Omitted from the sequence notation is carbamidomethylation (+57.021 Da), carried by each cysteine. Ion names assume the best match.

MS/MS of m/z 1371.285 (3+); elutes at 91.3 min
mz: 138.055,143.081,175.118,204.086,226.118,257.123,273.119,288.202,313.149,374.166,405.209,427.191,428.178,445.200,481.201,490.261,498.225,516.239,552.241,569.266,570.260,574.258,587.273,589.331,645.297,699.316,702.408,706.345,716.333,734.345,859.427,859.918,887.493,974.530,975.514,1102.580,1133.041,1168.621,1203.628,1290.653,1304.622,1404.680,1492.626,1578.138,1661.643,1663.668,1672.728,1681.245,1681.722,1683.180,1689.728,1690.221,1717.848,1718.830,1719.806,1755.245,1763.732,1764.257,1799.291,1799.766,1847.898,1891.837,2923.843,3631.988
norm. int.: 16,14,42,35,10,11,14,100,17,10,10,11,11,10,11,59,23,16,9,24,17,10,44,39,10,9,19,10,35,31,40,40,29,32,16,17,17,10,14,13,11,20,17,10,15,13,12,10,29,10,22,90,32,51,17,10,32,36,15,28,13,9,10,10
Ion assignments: y1 +R = 175.118, y2 +I = 288.202, y4 +SD = 490.261, y5 +V = 589.331, y6 +I = 702.408, y8 +GQ = 887.493, y9 +S = 974.530, y10 +Q = 1102.580, y11 +T = 1203.628, y12 +S = 1290.653, y13 +N = 1404.680, y16 +PTD = 1717.848, y16(2+) = 859.427, y30(2+) = 1689.728, b2 +AA = 143.081, b6 = 516.239, b7 +A = 587.273, b8 +F = 734.345, y30-17(2+) = 1681.245, b3-18 = 226.118, b4-18 = 313.149, b6-18 = 498.225, b7-18 = 569.266, b7-17 = 570.260, b8-18 = 716.333, a8 = 706.345, internal GQA = 257.123, internal SGQ = 273.119, internal TSGQ = 374.166, internal PTDN = 428.178
Rank 1: AATSGQAFPQAVFDHWEMMSSDPTDNSTQSGQIVSDIR
Match confidence: strong
Could also be: nothing close
Modifications: none
Chemical formula: C174H263N49O63S2
Share of listed intensity explained: 54%
Cleavages seen: 16 of 37
Source protein: Tr-type G domain-containing protein (AXG93_1040s1360, A0A176VGF7)
Protein positions: 787-824
Protein's organism: Marchantia polymorpha

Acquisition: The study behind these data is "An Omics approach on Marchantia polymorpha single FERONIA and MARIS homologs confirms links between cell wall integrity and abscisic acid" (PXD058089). This one is from Marchantia polymorpha. Conditions of this sample: run type: fraction series; material: thallus with rhizoids; pooled conditions: Tak-1, Tak-2, Mpfer-1, Mpmri-1; extract: strong cation exchange fractionation; fraction: SCX fraction 7. Proteins were proteolysed with trypsin. MS2 spectra: HCD, acquired on Q Exactive Plus.